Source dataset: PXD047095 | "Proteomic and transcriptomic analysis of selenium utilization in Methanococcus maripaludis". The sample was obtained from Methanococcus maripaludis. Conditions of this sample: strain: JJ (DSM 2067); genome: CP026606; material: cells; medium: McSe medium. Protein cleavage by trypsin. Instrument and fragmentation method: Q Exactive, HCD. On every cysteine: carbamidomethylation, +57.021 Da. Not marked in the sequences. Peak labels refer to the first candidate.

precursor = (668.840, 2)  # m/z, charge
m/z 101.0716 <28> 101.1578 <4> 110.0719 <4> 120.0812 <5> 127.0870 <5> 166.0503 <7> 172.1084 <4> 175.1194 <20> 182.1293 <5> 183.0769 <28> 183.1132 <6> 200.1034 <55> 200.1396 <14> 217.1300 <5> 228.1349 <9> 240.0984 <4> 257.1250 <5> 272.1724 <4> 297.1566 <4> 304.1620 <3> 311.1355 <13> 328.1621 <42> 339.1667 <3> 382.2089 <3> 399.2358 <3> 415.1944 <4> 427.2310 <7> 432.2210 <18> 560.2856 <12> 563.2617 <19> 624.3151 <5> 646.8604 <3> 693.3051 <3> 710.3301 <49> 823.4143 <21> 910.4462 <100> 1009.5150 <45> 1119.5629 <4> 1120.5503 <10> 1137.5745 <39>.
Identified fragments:
101.0716	imm. Q
120.0812	imm. F
172.1084	a2
175.1194	y1
183.0769	b2-NH3
200.1034	b2
200.1396	int. QV-CO
228.1349	int. QV
257.1250	int. QQ
304.1620	y2
311.1355	b3-NH3
328.1621	b3
399.2358	a4
415.1944	y4-NH3
427.2310	b4
432.2210	y4
560.2856	y10-H2O++
563.2617	y5
624.3151	y11-H2O++
693.3051	y6-NH3
710.3301	y6
823.4143	y7
910.4462	y8
1009.5150	y9
1119.5629	y10-H2O
1120.5503	y10-NH3
1137.5745	y10
First choice: AQQVSIFMGAER
Conf.: 99%
Mods: none
Formula: C57H93N17O18S
Calculated mass: 1335.6605 Da
Share of listed intensity explained: 91%
Bonds covered: 9 of 11
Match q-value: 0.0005
Protein: Elongation factor 2 (fusA, Q6LXI2)
Position in protein: 335-346
Measured neutral mass: 1335.665 Da
Residues whose order the peaks leave open: A1-Q2, G9-A10